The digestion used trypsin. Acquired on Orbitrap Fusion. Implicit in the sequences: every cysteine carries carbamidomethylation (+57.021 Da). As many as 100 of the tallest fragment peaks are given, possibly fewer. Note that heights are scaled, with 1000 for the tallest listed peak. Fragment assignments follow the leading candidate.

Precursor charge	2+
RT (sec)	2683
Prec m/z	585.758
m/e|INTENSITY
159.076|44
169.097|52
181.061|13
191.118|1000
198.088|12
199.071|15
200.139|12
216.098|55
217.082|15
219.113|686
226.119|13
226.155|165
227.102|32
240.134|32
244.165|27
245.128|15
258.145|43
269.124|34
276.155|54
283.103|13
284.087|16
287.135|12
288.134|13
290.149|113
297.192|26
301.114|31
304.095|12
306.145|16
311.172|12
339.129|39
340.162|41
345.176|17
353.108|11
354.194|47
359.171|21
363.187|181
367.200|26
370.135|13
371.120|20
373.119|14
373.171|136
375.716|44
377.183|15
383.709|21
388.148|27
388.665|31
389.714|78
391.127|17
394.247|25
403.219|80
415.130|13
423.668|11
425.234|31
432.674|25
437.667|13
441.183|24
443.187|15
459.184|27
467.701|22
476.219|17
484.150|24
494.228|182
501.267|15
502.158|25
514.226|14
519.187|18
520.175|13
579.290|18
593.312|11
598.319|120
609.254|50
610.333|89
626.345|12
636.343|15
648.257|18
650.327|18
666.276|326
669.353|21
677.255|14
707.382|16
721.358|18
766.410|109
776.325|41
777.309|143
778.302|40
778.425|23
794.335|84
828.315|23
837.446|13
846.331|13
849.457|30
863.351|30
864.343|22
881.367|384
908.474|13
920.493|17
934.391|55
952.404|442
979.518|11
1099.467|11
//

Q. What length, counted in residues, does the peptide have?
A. A total of 11 residues.

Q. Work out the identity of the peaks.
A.
276.155 y2
363.187 y3
494.228 y4
609.254 y5
666.276 y6
794.335 y7
881.367 y8
441.183 y8^2
952.404 y9
1099.467 y10
219.113 b2
290.149 b3
377.183 b4
258.145 y2-18
345.176 y3-18
476.219 y4-18
776.325 y7-18
777.309 y7-17
388.665 y7-18^2
863.351 y8-18
864.343 y8-17
432.674 y8-17^2
934.391 y9-18
467.701 y9-18^2
359.171 b4-18
191.118 a2
159.076 int. AS
198.088 int. SQ-18
199.071 int. SE-18
216.098 int. SQ
217.082 int. SE
269.124 int. ASQ-18
287.135 int. ASQ
288.134 int. FAS-18
301.114 int. QGD
304.095 int. GDM
306.145 int. FAS
388.148 int. SQGD
391.127 int. GDMS

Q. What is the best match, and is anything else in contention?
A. AFASQGDMSEK
Estimated probability: 99%
Lower-ranked matches: none

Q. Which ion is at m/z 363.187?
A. m/z 363.187 is y3: the last 3 residues (SEK), charge 1+.

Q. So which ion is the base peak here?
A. That peak, m/z 191.118, is a2: the first 2 residues (AF), charge 1+, minus CO.

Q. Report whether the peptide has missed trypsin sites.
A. Missed cleavages: none.

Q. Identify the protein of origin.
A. Metallo-beta-lactamase family protein (SPO0683, Q5LVL7, Ruegeria pomeroyi), residues 4 to 14.